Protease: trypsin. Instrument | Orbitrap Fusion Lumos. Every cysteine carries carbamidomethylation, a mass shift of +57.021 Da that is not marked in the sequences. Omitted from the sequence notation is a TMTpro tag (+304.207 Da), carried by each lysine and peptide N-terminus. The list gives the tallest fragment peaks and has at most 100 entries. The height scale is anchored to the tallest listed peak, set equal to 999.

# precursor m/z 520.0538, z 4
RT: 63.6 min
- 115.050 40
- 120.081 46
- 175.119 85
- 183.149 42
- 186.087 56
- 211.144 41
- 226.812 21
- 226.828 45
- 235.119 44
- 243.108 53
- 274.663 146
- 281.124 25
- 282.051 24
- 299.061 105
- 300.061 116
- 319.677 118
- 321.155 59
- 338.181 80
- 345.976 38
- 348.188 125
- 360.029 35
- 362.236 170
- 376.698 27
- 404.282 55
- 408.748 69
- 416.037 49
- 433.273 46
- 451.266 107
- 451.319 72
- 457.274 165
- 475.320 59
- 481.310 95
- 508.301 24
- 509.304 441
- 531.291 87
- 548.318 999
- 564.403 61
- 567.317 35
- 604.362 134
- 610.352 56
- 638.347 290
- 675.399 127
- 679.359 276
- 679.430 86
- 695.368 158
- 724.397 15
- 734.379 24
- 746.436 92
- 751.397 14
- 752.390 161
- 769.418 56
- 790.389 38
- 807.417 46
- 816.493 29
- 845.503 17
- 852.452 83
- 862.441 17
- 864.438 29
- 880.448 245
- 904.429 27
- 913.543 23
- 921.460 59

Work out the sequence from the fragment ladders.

The precursor, m/z 520.0538 with charge state 4+, has neutral mass 2076.186 Da.

The y-ion series, read from the C-terminus, with a start of 19.018 (water plus a proton):
y1 451.319: +432.301 = K(+304.21)
y2 564.403: +113.084 = L/I
y3 679.430: +115.027 = D
y4 816.493: +137.063 = H
y5 913.543: +97.050 = P
Spacing between the final y ion and MH+: 1163.65 = a gap, left open

Starting from a proton (1.007), the b series reads from the N-terminus:
b1 404.282: +403.275 = V with the terminal +304.21
b2 475.320: +71.038 = A
b3 604.362: +129.042 = E
b4 675.399: +71.037 = A
b5 746.436: +71.037 = A
b6 845.503: +99.067 = V

From b 845.503, y 913.543 and the neutral mass: 319.15 = a gap, perhaps R + Y

Together the steps give VAEAAV[319.15 Da]PHDLK, with each open stretch written as its mass. Each L may be isoleucine.

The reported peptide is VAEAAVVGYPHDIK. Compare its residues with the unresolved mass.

- VGY: calculated 319.153, observed 319.15
Calculated mass 2076.186 Da; observed 2076.186 Da.

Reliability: 0.99
Labelled peaks:
y5^2: 457.274
b3: 604.362
b4: 675.399
b5: 746.436
y3: 679.430
y1: 451.319
y4^2: 408.748
y2: 564.403
b2: 475.320
b1: 404.282
y7^2: 567.317
y4: 816.493
y5: 913.543
b6: 845.503
Likely co-fragmented peptide: GFEGGQMPLYR, charge 3, m/z 520.27; its peaks: y1 175.119, y2 338.181, y3 451.266, b2 509.304, y4 548.318, b3 638.347, y5 679.359, b4 695.368, b5 752.390, y6 807.417, y7 864.438, b6 880.448, y8 921.460